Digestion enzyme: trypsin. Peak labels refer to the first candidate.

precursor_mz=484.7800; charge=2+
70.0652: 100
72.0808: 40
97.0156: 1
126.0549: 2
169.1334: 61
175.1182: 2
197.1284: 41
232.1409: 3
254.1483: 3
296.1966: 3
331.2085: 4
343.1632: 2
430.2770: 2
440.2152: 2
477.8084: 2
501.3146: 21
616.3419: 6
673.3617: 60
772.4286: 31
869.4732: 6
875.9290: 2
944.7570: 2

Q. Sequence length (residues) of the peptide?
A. The peptide is 10 residues long.

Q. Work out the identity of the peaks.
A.
| m/z | ion |
|---|---|
| 175.12 | y1 |
| 232.14 | y2 |
| 331.21 | y3 |
| 430.28 | y4 |
| 501.31 | y5 |
| 616.34 | y6 |
| 673.36 | y7 |
| 772.43 | y8 |
| 197.13 | b2 |
| 296.20 | b3 |
| 169.13 | a2 |
| 254.15 | internal PVG |
| 343.16 | internal VGDA |
| 440.22 | internal PVGDA |
| 70.07 | immonium P |
| 72.08 | immonium V |

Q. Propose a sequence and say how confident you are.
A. VPVGDAVVGR
Est. probability: 0.99

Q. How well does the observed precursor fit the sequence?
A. Calculated m/z 484.7798 implies an error of +0.4 ppm.

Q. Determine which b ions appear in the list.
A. b2 and b3.